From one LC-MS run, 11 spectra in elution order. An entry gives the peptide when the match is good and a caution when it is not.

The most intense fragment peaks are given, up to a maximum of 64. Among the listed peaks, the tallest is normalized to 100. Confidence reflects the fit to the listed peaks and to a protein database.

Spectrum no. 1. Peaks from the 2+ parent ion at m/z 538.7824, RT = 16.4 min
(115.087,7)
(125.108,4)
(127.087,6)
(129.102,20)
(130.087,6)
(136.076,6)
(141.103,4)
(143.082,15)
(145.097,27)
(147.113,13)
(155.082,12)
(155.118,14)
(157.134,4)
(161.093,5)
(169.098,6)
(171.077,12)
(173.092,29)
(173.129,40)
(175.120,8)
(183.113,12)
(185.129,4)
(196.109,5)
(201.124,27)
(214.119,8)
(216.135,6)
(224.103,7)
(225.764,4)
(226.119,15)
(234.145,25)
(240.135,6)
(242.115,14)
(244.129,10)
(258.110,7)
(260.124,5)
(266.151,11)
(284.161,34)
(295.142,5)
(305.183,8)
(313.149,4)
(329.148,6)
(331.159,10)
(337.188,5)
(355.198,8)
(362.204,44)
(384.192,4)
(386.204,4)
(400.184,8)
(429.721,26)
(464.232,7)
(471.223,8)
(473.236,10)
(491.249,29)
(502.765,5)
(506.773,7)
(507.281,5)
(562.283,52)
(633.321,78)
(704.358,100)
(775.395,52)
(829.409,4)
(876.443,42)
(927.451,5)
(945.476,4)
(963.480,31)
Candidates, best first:
1) LSTAAAAEGASK, probability 99%
Chemical formula: C44H77N13O18
Theoretical neutral mass: 1075.5510 Da
Mass error: -0.7 ppm
Matched intensity: 82%
Cleavages seen: 11 of 11
Neutral mass: 1075.550 Da
Fragment assignments:
704.358 y8+
633.321 y7+
775.395 y9+
562.283 y6+
362.204 y4+
876.443 y10+
173.129 a2+
284.161 b3-H2O+
963.480 y11+
173.092 TA internal
491.249 y5+
201.124 b2+
145.097 TA-CO internal
429.721 y10-H2O++
234.145 y2+
129.102 y1-H2O+
143.082 AA internal
226.119 TAA-H2O internal
242.115 STA-H2O internal
147.113 y1+
155.082 TA-H2O internal
183.113 b2-H2O+
331.159 STAA internal
473.236 y5-H2O+
244.129 TAA internal
355.198 b4-H2O+
214.119 AAA internal
305.183 y3+
115.087 AA-CO internal
258.110 AEG internal
130.087 y1-NH3+
329.148 AAEG internal
216.135 y2-H2O+
260.124 STA internal

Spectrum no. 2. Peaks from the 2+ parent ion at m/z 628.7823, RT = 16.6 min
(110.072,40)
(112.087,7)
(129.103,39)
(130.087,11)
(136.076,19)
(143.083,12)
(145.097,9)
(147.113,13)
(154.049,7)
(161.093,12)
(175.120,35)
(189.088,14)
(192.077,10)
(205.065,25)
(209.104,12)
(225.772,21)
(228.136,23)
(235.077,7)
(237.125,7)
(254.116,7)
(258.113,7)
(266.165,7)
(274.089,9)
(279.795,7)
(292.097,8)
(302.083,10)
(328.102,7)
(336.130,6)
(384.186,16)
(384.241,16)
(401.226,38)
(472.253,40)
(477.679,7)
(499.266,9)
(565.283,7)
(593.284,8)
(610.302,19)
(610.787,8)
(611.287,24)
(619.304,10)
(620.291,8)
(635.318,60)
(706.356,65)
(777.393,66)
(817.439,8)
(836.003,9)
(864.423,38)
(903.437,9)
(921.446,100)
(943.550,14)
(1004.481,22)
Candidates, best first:
1) TSM(ox)GSAAYAPER, probability 99%
Chemical formula: C51H81N15O20S
Theoretical neutral mass: 1255.5503 Da
Mass error: -0.2 ppm
Matched intensity: 57%
Cleavages seen: 8 of 11
Neutral mass: 1255.550 Da
Fragment assignments:
921.446 y9+
777.393 y7+
706.356 y6+
635.318 y5+
472.253 y4+
864.423 y8+
175.120 y1+
205.065 M(ox)G internal
1004.481 y10-CH4SO+
136.076 Imm-Y
384.186 y3-NH3+
189.088 b2+
143.083 AA internal
161.093 a2+
274.089 SM(ox)G-H2O internal
903.437 y9-H2O+
292.097 SM(ox)G internal
235.077 SM(ox) internal
112.087 Imm-R-NH3

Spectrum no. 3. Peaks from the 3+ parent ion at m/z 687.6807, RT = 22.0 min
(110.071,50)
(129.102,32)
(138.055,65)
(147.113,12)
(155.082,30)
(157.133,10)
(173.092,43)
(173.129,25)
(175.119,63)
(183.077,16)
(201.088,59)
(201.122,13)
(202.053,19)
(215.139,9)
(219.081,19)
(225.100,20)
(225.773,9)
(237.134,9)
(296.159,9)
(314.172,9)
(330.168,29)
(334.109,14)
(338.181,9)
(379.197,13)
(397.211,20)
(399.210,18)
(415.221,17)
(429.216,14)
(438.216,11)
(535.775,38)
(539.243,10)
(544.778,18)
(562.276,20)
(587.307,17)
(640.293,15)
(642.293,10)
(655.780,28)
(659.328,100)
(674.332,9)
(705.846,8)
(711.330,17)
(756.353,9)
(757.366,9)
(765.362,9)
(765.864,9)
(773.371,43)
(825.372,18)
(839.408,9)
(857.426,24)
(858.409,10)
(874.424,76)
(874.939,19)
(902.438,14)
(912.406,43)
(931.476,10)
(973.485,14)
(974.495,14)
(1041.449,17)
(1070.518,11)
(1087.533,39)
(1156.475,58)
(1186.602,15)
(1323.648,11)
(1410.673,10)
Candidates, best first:
1) EAITVHSHVNVTNPYSHR, probability 99%
Chemical formula: C89H137N29O28
Theoretical neutral mass: 2060.0188 Da
Mass error: +0.7 ppm
Matched intensity: 61%
Cleavages seen: 14 of 17
Neutral mass: 2060.020 Da
Fragment assignments:
659.328 y5+
874.424 y7+
175.119 y1+
201.088 b2+
110.071 Imm-H
173.092 a2+
773.371 y6+
1087.533 y9+
535.775 b10-H2O++
330.168 y5++
173.129 TV-CO internal
857.426 b8-H2O+
562.276 y4+
225.100 HS internal
397.211 b4-H2O+
399.210 y3+
544.778 b10++
415.221 b4+
183.077 b2-H2O+
1186.602 y10+
974.495 y8+ isotope
429.216 b8-H2O++
973.485 y8+
201.122 TV internal
1323.648 y11+
642.293 y5-NH3+
1410.673 y12+
765.864 y13-NH3++
237.134 VH internal
296.159 b3-H2O+
338.181 TVH internal
756.353 y6-NH3+
215.139 IT internal
314.172 b3+
705.846 y12++

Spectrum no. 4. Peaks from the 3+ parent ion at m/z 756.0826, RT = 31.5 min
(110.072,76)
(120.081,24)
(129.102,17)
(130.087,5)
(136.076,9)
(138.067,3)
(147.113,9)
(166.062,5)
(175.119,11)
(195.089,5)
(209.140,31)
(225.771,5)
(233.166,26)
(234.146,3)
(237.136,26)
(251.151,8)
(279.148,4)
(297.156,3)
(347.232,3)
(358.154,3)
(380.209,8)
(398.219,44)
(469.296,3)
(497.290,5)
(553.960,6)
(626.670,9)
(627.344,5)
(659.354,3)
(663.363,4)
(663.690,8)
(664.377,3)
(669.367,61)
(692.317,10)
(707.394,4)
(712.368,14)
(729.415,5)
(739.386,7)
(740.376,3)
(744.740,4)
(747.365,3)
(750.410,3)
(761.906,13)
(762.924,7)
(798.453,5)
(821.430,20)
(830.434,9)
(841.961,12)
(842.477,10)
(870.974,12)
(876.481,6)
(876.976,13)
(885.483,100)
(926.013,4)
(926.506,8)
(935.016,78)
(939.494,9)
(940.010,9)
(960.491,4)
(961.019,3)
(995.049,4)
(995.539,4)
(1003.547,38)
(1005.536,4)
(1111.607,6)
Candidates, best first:
1) FIHVSSAGVTRPERPGLDLSK, probability 50%
2) FIHVSSAGVTRPERPGIDLSK, probability 50%
These differ only by I and L, which have the same mass.
Neutral mass: 2265.226 Da
Fragment assignments, taking the likeliest candidate:
885.483 y17++
935.016 y18++
110.072 Imm-H
669.367 y19+++
398.219 b3+
1003.547 y19++
209.140 HV-CO internal
237.136 HV internal
233.166 a2+
120.081 Imm-F
129.102 y1-H2O+
876.976 y17-NH3++
841.961 y16++
147.113 y1+
380.209 b3-H2O+
926.506 y18-NH3++
251.151 IH internal
762.924 y14++
1111.607 y10+
876.481 y17-H2O++
729.415 y7+
130.087 y1-NH3+
497.290 b4+
798.453 y15++
926.013 y18-H2O++
960.491 b18++
469.296 a4+
750.410 parent-NH3+++
234.146 y2+
347.232 y3+

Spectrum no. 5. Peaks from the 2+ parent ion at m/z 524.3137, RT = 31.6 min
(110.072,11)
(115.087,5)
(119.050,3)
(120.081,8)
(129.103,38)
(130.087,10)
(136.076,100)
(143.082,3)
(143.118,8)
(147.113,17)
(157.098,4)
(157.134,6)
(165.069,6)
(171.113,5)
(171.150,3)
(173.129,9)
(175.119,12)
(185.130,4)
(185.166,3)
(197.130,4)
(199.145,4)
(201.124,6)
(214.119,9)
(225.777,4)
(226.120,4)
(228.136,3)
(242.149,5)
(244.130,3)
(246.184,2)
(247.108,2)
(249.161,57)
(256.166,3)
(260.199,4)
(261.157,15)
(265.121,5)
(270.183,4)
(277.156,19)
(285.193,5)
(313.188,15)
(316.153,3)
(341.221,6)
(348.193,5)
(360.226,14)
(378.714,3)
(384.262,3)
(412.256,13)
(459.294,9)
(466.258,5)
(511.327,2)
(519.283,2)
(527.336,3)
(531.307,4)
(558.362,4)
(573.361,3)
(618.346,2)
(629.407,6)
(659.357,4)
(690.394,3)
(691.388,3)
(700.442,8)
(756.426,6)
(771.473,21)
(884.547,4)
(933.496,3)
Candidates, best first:
1) YLAAAVVVNK, probability 99%
Chemical formula: C49H82N12O13
Theoretical neutral mass: 1046.6124 Da
Mass error: +0.4 ppm
Matched intensity: 74%
Cleavages seen: 8 of 9
Neutral mass: 1046.613 Da
Fragment assignments:
136.076 Imm-Y
249.161 a2+
129.103 y1-H2O+
771.473 y8+
277.156 b2+
147.113 y1+
313.188 VVN internal
261.157 y2+
360.226 y3+
412.256 VVVN internal
130.087 y1-NH3+
459.294 y4+
214.119 VN internal
700.442 y7+
143.118 AV-CO internal
341.221 AAVV internal
157.134 LA-CO internal
629.407 y6+
348.193 b3+
171.113 AV internal
242.149 AAV internal
115.087 AA-CO internal
270.183 AVV internal
185.130 LA internal
558.362 y5+
199.145 VV internal
143.082 AA internal
244.130 y2-NH3+
256.166 LAA internal
171.150 VV-CO internal

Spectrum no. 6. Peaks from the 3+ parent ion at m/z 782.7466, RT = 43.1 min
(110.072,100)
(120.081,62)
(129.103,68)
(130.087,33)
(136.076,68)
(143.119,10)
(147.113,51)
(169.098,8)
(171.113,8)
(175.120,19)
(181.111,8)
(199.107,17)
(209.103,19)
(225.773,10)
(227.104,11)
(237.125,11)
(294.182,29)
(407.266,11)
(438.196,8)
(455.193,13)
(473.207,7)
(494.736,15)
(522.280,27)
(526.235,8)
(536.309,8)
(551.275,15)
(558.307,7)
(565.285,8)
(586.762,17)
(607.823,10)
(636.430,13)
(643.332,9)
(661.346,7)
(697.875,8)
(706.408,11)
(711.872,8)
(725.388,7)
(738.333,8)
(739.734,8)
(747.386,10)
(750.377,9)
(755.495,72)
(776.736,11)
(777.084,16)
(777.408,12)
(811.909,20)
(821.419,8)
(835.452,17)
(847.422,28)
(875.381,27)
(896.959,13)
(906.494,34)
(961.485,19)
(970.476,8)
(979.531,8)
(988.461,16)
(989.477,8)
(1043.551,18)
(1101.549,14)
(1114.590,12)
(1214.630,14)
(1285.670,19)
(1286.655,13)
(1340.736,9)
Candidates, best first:
1) EPYTAGHHILLAHAEAVELFK, probability 99%
Chemical formula: C109H164N28O30
Theoretical neutral mass: 2345.2168 Da
Mass error: +0.5 ppm
Matched intensity: 75%
Cleavages seen: 11 of 20
Neutral mass: 2345.218 Da
Fragment assignments:
110.072 Imm-H
136.076 Imm-Y
129.103 y1-H2O+
120.081 Imm-F
147.113 y1+
906.494 y8+
130.087 y1-NH3+
294.182 y2+
847.422 b16-H2O++
522.280 y9++
875.381 b8-H2O+
811.909 b15-H2O++
961.485 b18-H2O++
209.103 AH internal
1285.670 b12-H2O+
1043.551 y9+
199.107 a2+
835.452 y7+
988.461 b9-H2O+
494.736 b9-H2O++
551.275 b10-H2O++
1101.549 b10-H2O+
1214.630 b11-H2O+
896.959 b17-H2O++
1114.590 y10+
407.266 y3+
227.104 b2+
706.408 y6+
776.736 parent-H2O+++
607.823 b11-H2O++
747.386 b14-H2O++
143.119 AV-CO internal
643.332 b12-H2O++
970.476 b18++
171.113 AV internal
711.872 b13-H2O++
181.111 AH-CO internal
438.196 b8-H2O++
536.309 y4+
739.734 y20+++
473.207 b4-H2O+

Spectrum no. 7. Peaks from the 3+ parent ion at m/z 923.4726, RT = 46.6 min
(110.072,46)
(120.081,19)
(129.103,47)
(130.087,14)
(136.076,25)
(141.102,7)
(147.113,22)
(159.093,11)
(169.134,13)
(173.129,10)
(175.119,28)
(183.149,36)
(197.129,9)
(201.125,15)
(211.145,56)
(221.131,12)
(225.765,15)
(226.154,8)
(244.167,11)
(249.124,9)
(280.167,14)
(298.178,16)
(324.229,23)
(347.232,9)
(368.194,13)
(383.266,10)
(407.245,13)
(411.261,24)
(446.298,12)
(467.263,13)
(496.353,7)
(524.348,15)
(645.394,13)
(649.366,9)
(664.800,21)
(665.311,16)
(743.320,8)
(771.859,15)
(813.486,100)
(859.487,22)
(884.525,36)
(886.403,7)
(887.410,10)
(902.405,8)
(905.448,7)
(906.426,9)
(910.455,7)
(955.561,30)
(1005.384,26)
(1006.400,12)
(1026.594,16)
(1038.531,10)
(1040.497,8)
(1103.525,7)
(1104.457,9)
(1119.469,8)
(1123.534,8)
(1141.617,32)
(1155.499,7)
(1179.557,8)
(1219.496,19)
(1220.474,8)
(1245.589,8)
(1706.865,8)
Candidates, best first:
1) LSPLLPKEDGSEM(ox)DVDAAAPAAQVSIK, probability 99%
Chemical formula: C119H198N30O43S
Theoretical neutral mass: 2767.3950 Da
Mass error: +0.4 ppm
Matched intensity: 46%
Cleavages seen: 13 of 26
Neutral mass: 2767.396 Da
Fragment assignments:
813.486 y8+
129.103 y1-H2O+
884.525 y9+
1141.617 y12+
955.561 y10+
411.261 b4+
324.229 PLL internal
147.113 y1+
1026.594 y11+
298.178 b3+
524.348 b5+
201.125 b2+
130.087 y1-NH3+
280.167 b3-H2O+
368.194 PAAQ internal
645.394 y6+
467.263 PAAQV internal
407.245 y8++
446.298 y4+
173.129 a2+
383.266 a4+
347.232 y3+
496.353 a5+

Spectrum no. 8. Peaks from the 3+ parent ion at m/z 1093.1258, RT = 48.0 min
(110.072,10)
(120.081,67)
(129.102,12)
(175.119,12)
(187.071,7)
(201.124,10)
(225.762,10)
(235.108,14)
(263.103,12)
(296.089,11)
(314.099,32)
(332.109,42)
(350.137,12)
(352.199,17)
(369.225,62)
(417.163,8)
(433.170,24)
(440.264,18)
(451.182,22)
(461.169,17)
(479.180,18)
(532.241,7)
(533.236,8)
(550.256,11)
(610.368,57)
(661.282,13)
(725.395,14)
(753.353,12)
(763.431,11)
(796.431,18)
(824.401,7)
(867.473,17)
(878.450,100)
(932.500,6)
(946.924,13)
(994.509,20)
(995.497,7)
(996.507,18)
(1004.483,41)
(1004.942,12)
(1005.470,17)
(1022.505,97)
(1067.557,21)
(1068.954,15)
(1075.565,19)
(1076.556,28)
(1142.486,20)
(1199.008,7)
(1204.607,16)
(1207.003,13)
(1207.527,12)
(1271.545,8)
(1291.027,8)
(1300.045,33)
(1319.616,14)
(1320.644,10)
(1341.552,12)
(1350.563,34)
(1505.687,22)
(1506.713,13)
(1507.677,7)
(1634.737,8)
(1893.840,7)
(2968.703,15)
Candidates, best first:
1) ESDFVTGEEFEDEEEGEDHAEAADGLAPPR, probability 99%
Chemical formula: C137H197N35O59
Theoretical neutral mass: 3276.3491 Da
Mass error: +2.0 ppm
Matched intensity: 60%
Cleavages seen: 22 of 29
Neutral mass: 3276.356 Da
Fragment assignments:
120.081 Imm-F
369.225 y3+
610.368 y6+
332.109 b3+
1350.563 y25++
1300.045 y24++
314.099 b3-H2O+
1505.687 y15+
451.182 a4+
1067.557 y11+
1142.486 y21++
996.507 y10+
479.180 b4+
440.264 y4+
796.431 y8+
867.473 y9+
352.199 y3-NH3+
461.169 b4-H2O+
1204.607 y12+
1068.954 y20++
1319.616 y13+
725.395 y7+
235.108 DF-CO internal
1207.003 y22++
946.924 y18++
661.282 b6-H2O+
753.353 y15++
350.137 SDF internal
175.119 y1+
263.103 DF internal
1341.552 y25-H2O++
110.072 Imm-H
201.124 VT internal
417.163 TGEE internal
1291.027 y24-H2O++
1634.737 y16+
1271.545 y23++
187.071 GE internal

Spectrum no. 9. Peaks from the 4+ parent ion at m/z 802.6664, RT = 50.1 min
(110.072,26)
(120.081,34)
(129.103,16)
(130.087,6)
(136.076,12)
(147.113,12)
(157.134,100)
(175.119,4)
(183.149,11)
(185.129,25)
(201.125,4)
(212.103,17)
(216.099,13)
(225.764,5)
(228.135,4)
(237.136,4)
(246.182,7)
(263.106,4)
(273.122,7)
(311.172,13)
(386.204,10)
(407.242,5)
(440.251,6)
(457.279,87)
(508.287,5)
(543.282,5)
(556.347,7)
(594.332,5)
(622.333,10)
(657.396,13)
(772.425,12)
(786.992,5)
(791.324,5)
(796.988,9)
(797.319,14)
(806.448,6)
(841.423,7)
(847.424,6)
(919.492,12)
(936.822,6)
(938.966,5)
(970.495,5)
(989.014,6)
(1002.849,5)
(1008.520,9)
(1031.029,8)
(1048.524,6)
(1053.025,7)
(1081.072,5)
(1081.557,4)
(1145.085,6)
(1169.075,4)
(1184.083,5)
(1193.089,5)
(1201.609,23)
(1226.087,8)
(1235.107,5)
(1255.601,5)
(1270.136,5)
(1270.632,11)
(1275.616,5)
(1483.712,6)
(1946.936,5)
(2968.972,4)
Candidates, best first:
1) AINTGLVHPSINQFDREPAVEFDTVPNVK, probability 99%
Chemical formula: C143H223N39O45
Theoretical neutral mass: 3206.6360 Da
Mass error: +0.1 ppm
Matched intensity: 76%
Cleavages seen: 15 of 28
Neutral mass: 3206.636 Da
Fragment assignments:
157.134 a2+
457.279 y4+
120.081 Imm-F
110.072 Imm-H
185.129 b2+
1201.609 y21++
212.103 PN internal
129.103 y1-H2O+
311.172 VPN internal
657.396 y6+
216.099 NT internal
919.492 y8+
772.425 y7+
147.113 y1+
1270.632 y22++ isotope
386.204 INTG internal
1008.520 y27+++
1031.029 b19++
1053.025 y18++
556.347 y5+
273.122 NTG internal
246.182 y2+
1048.524 y9+
1145.085 b21++
440.251 y4-NH3+
806.448 b8+
936.822 y25+++
130.087 y1-NH3+
1270.136 y22++
970.495 y26+++
1193.089 y21-NH3++
407.242 GLVH internal
201.125 SI internal
228.135 IN internal
263.106 FD internal
237.136 VH internal

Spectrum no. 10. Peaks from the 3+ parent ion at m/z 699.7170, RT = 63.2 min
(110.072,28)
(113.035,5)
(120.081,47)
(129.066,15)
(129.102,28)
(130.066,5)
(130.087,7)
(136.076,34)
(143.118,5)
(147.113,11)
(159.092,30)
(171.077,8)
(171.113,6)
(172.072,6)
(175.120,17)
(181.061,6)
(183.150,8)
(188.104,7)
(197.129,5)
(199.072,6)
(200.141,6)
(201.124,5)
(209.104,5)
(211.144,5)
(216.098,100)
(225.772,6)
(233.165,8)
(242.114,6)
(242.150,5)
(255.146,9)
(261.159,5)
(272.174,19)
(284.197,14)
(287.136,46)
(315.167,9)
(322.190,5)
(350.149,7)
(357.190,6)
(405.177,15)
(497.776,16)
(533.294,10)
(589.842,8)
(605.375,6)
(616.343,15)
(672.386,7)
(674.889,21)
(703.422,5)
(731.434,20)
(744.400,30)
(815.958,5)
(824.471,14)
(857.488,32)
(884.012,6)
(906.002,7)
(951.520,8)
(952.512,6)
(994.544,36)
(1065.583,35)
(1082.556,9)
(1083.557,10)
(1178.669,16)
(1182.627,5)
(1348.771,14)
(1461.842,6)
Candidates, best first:
1) TNAYWLGLLAHLQSASVPR, probability 90%
Chemical formula: C96H149N27O26
Theoretical neutral mass: 2096.1167 Da
Mass error: +5.9 ppm
Matched intensity: 69%
Cleavages seen: 13 of 18
Neutral mass: 2096.129 Da
Fragment assignments:
216.098 b2+
287.136 b3+
994.544 y9+
1065.583 y10+
136.076 Imm-Y
857.488 y8+
744.400 y7+
159.092 Imm-W
110.072 Imm-H
674.889 y13++
731.434 y14++
272.174 y2+
175.120 y1+
497.776 y9++
1178.669 y11+
616.343 y6+
824.471 y15++
1348.771 y13+
284.197 LGL internal
533.294 y10++
255.146 y2-NH3+
589.842 y11++
350.149 YW internal
188.104 a2+
906.002 y16++
199.072 b2-NH3+
357.190 WLG internal
171.113 LG internal
815.958 y15-NH3++
209.104 AH internal
197.129 VP internal
242.150 LQ internal
322.190 LAH internal
143.118 LG-CO internal

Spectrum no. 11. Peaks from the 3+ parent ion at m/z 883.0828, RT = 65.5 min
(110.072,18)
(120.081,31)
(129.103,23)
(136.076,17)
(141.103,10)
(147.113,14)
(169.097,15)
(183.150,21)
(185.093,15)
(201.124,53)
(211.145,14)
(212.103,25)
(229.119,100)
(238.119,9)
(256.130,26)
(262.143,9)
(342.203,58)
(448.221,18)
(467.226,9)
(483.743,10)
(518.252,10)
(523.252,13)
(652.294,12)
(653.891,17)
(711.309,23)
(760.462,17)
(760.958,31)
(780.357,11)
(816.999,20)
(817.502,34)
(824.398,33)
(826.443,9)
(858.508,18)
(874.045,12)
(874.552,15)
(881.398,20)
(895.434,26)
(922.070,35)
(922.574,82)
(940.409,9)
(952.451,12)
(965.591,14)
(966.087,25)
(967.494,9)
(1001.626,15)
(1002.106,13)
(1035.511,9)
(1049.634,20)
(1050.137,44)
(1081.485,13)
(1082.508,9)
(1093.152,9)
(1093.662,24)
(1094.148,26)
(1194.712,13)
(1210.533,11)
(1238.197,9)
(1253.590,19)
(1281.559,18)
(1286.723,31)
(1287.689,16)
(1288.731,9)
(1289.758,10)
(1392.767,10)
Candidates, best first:
1) VHDDMLLAASEALAEEATQENFDK, probability 90%
Chemical formula: C112H175N29O43S
Theoretical neutral mass: 2646.2119 Da
Mass error: +5.5 ppm
Matched intensity: 27%
Cleavages seen: 15 of 23
Neutral mass: 2646.227 Da
Fragment assignments:
824.398 b7+
120.081 Imm-F
895.434 b8+
129.103 y1-H2O+
711.309 b6+
881.398 y7+
1253.590 b12+
1281.559 y11+
110.072 Imm-H
448.221 b8++
147.113 y1+
1081.485 y9+
523.252 y4+
652.294 y5+
952.451 y8+
1210.533 y10+
780.357 y6+
518.252 b10-H2O++
483.743 b9++
262.143 y2+
1035.511 b10-H2O+
1082.508 y20-NH3++

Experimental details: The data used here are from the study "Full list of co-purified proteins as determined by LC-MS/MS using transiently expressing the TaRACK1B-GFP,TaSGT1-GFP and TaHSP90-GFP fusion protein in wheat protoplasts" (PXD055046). The sample under study is from Triticum aestivum. GFP-tagged wheat proteins TaRACK1B, TaSGT1 and TaHSP90 were transiently expressed in wheat protoplasts and immunoprecipitated to identify their co-purifying interacting proteins by LC-MS/MS. Each run holds the pull-down of one bait protein. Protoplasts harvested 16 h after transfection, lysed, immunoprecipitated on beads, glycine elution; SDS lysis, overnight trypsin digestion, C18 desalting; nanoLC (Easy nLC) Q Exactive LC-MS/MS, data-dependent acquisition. Enzyme used for proteolysis: trypsin. The fragmentation method was HCD.